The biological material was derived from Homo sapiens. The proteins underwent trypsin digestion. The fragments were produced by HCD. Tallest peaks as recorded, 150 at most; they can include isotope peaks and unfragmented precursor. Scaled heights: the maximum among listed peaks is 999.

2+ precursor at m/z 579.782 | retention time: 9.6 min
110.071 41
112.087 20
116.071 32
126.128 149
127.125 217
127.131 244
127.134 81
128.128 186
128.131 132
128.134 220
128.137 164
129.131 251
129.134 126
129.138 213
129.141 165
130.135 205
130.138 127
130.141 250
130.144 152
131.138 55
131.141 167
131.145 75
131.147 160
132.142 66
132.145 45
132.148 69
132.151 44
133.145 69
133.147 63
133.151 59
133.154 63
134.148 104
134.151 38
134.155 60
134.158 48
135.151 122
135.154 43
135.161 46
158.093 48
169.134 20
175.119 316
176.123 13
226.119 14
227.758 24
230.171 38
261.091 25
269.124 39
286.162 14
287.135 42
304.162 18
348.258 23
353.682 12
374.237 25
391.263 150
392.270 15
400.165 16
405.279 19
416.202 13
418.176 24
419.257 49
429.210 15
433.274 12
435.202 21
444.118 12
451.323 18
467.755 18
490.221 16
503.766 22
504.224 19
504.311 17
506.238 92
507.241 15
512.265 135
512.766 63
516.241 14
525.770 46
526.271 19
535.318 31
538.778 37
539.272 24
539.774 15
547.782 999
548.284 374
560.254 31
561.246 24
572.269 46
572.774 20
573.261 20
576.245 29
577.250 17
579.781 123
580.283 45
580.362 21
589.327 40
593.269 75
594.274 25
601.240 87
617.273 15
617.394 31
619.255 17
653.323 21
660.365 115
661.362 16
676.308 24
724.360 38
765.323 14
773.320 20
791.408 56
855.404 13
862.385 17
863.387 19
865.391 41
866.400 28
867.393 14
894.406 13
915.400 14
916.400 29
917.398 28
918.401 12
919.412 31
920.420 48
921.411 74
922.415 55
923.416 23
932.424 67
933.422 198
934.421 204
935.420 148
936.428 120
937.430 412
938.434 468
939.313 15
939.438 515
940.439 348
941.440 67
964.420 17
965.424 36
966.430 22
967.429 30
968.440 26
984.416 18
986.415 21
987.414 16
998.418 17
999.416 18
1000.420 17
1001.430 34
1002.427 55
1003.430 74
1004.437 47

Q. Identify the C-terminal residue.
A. Arginine (R).

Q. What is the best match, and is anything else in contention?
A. (+304.21)-NM(+15.99)SAMER
Match confidence: firm, 99%
Lower-ranked matches: none found

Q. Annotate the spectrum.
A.
112.087  R-NH3 immonium
126.128  tag reporter
127.125  tag reporter
127.131  tag reporter
127.134  tag reporter
128.128  tag reporter
128.131  tag reporter
128.134  tag reporter
128.137  tag reporter
129.131  tag reporter
129.134  tag reporter
129.138  tag reporter
129.141  tag reporter
130.135  tag reporter
130.138  tag reporter
130.141  tag reporter
130.144  tag reporter
131.138  tag reporter
131.141  tag reporter
131.145  tag reporter
131.147  tag reporter
132.142  tag reporter
132.145  tag reporter
132.148  tag reporter
132.151  tag reporter
133.145  tag reporter
133.147  tag reporter
133.151  tag reporter
133.154  tag reporter
134.148  tag reporter
134.151  tag reporter
134.155  tag reporter
134.158  tag reporter
135.151  tag reporter
135.154  tag reporter
135.161  tag reporter
158.093  y1-NH3
175.119  y1
176.123  y1 isotope
287.135  y2-NH3
304.162  y2
391.263  a1
392.270  a1 isotope
418.176  y3-NH3
419.257  b1
435.202  y3
506.238  y4
507.241  y4 isotope
547.782  precursor-CH4SO 2+
548.284  precursor-CH4SO 2+ isotope
576.245  y5-NH3
577.250  y5-NH3 isotope
579.781  precursor 2+
580.283  precursor 2+ isotope
589.327  b3-CH4SO
593.269  y5
594.274  y5 isotope
653.323  b3
660.365  b4-CH4SO
676.308  y6-CH4SO
724.360  b4
791.408  b5-CH4SO
855.404  b5